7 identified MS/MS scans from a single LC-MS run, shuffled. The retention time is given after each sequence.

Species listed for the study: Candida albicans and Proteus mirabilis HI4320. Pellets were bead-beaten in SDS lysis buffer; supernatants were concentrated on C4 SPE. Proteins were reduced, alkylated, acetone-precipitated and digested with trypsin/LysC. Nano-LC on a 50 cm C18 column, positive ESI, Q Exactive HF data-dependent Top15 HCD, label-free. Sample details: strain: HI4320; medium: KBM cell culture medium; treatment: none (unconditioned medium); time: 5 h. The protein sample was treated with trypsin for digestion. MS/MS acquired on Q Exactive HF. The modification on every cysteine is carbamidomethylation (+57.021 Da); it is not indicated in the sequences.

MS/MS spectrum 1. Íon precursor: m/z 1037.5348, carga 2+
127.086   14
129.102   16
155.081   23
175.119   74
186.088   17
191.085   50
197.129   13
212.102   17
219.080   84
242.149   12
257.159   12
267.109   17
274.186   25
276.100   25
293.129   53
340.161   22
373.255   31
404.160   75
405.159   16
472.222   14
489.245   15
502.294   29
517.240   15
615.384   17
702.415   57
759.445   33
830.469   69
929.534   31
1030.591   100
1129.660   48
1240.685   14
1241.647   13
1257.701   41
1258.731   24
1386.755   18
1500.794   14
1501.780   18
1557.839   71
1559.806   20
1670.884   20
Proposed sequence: M(ox)AGQLGNEQVTVQSLEVVR (0.99)
Ion assignments:
127.086   14 <?>
129.102   16 <?>
155.081   23 <b2-CH4SO>
175.119   74 <y1>
186.088   17 <internal GQ>
191.085   50 <a2>
197.129   13 <?>
212.102   17 <b3-CH4SO>
219.080   84 <b2>
242.149   12 <internal QL>
257.159   12 <y2-NH3>
267.109   17 <?>
274.186   25 <y2>
276.100   25 <b3>
293.129   53 <?>
340.161   22 <b4-CH4SO>
373.255   31 <y3>
404.160   75 <b4>
405.159   16 <?>
472.222   14 <?>
489.245   15 <a5>
502.294   29 <y4>
517.240   15 <b5>
615.384   17 <y5>
702.415   57 <y6>
759.445   33 <?>
830.469   69 <y7>
929.534   31 <y8>
1030.591   100 <y9>
1129.660   48 <y10>
1240.685   14 <y11-NH3>
1241.647   13 <?>
1257.701   41 <y11>
1258.731   24 <?>
1386.755   18 <y12>
1500.794   14 <y13>
1501.780   18 <?>
1557.839   71 <y14>
1559.806   20 <?>
1670.884   20 <y15>
tR = 108.1 min

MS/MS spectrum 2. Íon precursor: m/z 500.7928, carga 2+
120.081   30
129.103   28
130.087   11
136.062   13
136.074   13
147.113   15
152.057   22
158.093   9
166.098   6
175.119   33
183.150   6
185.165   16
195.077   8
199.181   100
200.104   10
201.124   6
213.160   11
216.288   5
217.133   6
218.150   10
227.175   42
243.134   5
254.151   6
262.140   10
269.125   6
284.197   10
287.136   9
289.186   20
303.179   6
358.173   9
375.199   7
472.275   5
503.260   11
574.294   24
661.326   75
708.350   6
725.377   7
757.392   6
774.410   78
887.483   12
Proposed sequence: LLLSAQAER (0.99)
Ion assignments:
120.081   30 <?>
129.103   28 <?>
130.087   11 <?>
136.062   13 <?>
136.074   13 <?>
147.113   15 <?>
152.057   22 <?>
158.093   9 <y1-NH3>
166.098   6 <?>
175.119   33 <y1>
183.150   6 <?>
185.165   16 <?>
195.077   8 <?>
199.181   100 <a2>
200.104   10 <internal AQ>
201.124   6 <internal LS>
213.160   11 <?>
216.288   5 <?>
217.133   6 <?>
218.150   10 <?>
227.175   42 <b2>
243.134   5 <?>
254.151   6 <?>
262.140   10 <?>
269.125   6 <?>
284.197   10 <?>
287.136   9 <y2-NH3>
289.186   20 <?>
303.179   6 <?>
358.173   9 <y3-NH3>
375.199   7 <y3>
472.275   5 <?>
503.260   11 <y4>
574.294   24 <y5>
661.326   75 <y6>
708.350   6 <?>
725.377   7 <?>
757.392   6 <?>
774.410   78 <y7>
887.483   12 <?>
tR = 39.1 min

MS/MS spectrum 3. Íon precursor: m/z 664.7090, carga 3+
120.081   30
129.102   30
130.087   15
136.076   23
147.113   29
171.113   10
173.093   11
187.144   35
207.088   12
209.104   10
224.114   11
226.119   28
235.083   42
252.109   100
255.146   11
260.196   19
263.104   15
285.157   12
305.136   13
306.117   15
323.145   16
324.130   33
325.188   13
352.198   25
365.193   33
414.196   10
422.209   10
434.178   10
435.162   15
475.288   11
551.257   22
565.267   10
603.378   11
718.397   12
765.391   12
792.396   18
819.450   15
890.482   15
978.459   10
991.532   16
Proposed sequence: NHLKPQVALTATDTEIIK (0.99)
Ion assignments:
120.081   30 <?>
129.102   30 <y1-H2O>
130.087   15 <y1-NH3>
136.076   23 <?>
147.113   29 <y1>
171.113   10 <internal VA>
173.093   11 <internal TA>
187.144   35 <y3²⁺>
207.088   12 <?>
209.104   10 <?>
224.114   11 <a2>
226.119   28 <internal PQ>
235.083   42 <b2-NH3>
252.109   100 <b2>
255.146   11 <?>
260.196   19 <y2>
263.104   15 <?>
285.157   12 <?>
305.136   13 <?>
306.117   15 <?>
323.145   16 <?>
324.130   33 <?>
325.188   13 <internal PQV>
352.198   25 <?>
365.193   33 <b3>
414.196   10 <?>
422.209   10 <?>
434.178   10 <?>
435.162   15 <?>
475.288   11 <?>
551.257   22 <?>
565.267   10 <?>
603.378   11 <y5>
718.397   12 <b6>
765.391   12 <?>
792.396   18 <?>
819.450   15 <y7>
890.482   15 <y8>
978.459   10 <?>
991.532   16 <y9>
tR = 60.1 min

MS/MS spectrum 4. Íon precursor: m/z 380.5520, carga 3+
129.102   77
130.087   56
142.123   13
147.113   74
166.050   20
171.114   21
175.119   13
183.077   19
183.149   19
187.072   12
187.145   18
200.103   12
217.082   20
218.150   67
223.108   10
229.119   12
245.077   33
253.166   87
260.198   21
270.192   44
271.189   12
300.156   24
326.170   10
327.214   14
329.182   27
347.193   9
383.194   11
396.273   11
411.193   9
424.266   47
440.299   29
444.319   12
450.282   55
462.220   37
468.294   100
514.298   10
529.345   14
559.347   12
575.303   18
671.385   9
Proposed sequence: IRPTPIDEAK (0.99)
Ion assignments:
129.102   77 <y1-H2O>
130.087   56 <y1-NH3>
142.123   13 <?>
147.113   74 <y1>
166.050   20 <?>
171.114   21 <?>
175.119   13 <b3-H2O²⁺>
183.077   19 <?>
183.149   19 <?>
187.072   12 <?>
187.145   18 <?>
200.103   12 <?>
217.082   20 <internal DE-CO>
218.150   67 <y2>
223.108   10 <?>
229.119   12 <internal ID>
245.077   33 <internal DE>
253.166   87 <b2-NH3>
260.198   21 <?>
270.192   44 <b2>
271.189   12 <?>
300.156   24 <?>
326.170   10 <internal PID>
327.214   14 <?>
329.182   27 <y3-H2O>
347.193   9 <y3>
383.194   11 <?>
396.273   11 <?>
411.193   9 <?>
424.266   47 <?>
440.299   29 <a4>
444.319   12 <?>
450.282   55 <b4-H2O>
462.220   37 <y4>
468.294   100 <b4>
514.298   10 <?>
529.345   14 <?>
559.347   12 <?>
575.303   18 <y5>
671.385   9 <?>
tR = 22.6 min

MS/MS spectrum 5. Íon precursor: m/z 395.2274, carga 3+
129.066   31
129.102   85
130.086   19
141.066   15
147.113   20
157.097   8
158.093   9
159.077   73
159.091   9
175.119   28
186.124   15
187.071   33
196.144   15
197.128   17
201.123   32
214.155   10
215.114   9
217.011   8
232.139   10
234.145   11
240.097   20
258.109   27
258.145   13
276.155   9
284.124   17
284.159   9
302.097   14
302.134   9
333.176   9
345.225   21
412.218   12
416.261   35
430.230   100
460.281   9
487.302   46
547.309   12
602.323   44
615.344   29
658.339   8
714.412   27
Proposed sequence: VEQIVGKPGEK (0.99)
Ion assignments:
129.066   31 <?>
129.102   85 <y1-H2O>
130.086   19 <y1-NH3>
141.066   15 <?>
147.113   20 <y1>
157.097   8 <?>
158.093   9 <?>
159.077   73 <?>
159.091   9 <?>
175.119   28 <?>
186.124   15 <?>
187.071   33 <?>
196.144   15 <?>
197.128   17 <?>
201.123   32 <a2>
214.155   10 <?>
215.114   9 <?>
217.011   8 <?>
232.139   10 <?>
234.145   11 <?>
240.097   20 <?>
258.109   27 <?>
258.145   13 <y2-H2O>
276.155   9 <y2>
284.124   17 <internal PGE>
284.159   9 <?>
302.097   14 <?>
302.134   9 <?>
333.176   9 <y3>
345.225   21 <?>
412.218   12 <y4-H2O>
416.261   35 <?>
430.230   100 <y4>
460.281   9 <?>
487.302   46 <?>
547.309   12 <?>
602.323   44 <?>
615.344   29 <y6>
658.339   8 <?>
714.412   27 <y7>
Likely co-fragmented peptide: DADAALGR [z=2] - y1 175.119, b2 187.071, y2 232.139, b3 302.097, y3 345.225, y4 416.261, y5 487.302, y6 602.323
tR = 20.1 min

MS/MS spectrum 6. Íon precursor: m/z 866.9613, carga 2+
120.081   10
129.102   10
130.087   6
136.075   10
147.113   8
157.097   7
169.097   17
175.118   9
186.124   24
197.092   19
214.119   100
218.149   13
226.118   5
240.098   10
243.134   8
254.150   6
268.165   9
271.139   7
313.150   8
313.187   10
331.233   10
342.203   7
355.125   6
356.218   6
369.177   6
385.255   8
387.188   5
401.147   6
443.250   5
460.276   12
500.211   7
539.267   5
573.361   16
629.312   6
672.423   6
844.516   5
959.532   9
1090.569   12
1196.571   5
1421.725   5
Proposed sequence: VNVGSSVMDATVLEIAK (0.99)
Ion assignments:
120.081   10 <?>
129.102   10 <y1-H2O>
130.087   6 <y1-NH3>
136.075   10 <?>
147.113   8 <y1>
157.097   7 <internal VG>
169.097   17 <?>
175.118   9 <?>
186.124   24 <a2>
197.092   19 <b2-NH3>
214.119   100 <b2>
218.149   13 <y2>
226.118   5 <?>
240.098   10 <?>
243.134   8 <internal LE>
254.150   6 <?>
268.165   9 <?>
271.139   7 <internal NVG>
313.150   8 <?>
313.187   10 <b3>
331.233   10 <y3>
342.203   7 <internal VLE>
355.125   6 <?>
356.218   6 <internal LEI>
369.177   6 <?>
385.255   8 <?>
387.188   5 <internal DATV>
401.147   6 <?>
443.250   5 <y4-NH3>
460.276   12 <y4>
500.211   7 <?>
539.267   5 <?>
573.361   16 <y5>
629.312   6 <?>
672.423   6 <y6>
844.516   5 <y8>
959.532   9 <y9>
1090.569   12 <y10>
1196.571   5 <?>
1421.725   5 <?>
tR = 140.0 min

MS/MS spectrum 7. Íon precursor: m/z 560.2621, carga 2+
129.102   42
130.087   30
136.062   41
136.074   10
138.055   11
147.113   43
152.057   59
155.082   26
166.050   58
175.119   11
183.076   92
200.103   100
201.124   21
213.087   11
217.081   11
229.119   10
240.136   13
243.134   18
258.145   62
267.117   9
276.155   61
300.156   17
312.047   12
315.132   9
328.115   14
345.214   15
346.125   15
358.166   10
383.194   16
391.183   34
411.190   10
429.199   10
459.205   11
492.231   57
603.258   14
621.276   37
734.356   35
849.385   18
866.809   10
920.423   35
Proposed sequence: AQADIETDEK (0.99)
Ion assignments:
129.102   42 <y1-H2O>
130.087   30 <y1-NH3>
136.062   41 <?>
136.074   10 <?>
138.055   11 <?>
147.113   43 <y1>
152.057   59 <?>
155.082   26 <?>
166.050   58 <?>
175.119   11 <?>
183.076   92 <b2-NH3>
200.103   100 <b2>
201.124   21 <internal DI-CO>
213.087   11 <?>
217.081   11 <internal TD>
229.119   10 <internal DI>
240.136   13 <?>
243.134   18 <internal IE>
258.145   62 <y2-H2O>
267.117   9 <?>
276.155   61 <y2>
300.156   17 <internal ADI>
312.047   12 <?>
315.132   9 <internal QAD>
328.115   14 <internal ETD-H2O>
345.214   15 <?>
346.125   15 <internal ETD>
358.166   10 <?>
383.194   16 <?>
391.183   34 <y3>
411.190   10 <?>
429.199   10 <internal ADIE>
459.205   11 <?>
492.231   57 <y4>
603.258   14 <y5-H2O>
621.276   37 <y5>
734.356   35 <y6>
849.385   18 <y7>
866.809   10 <?>
920.423   35 <y8>
tR = 18.6 min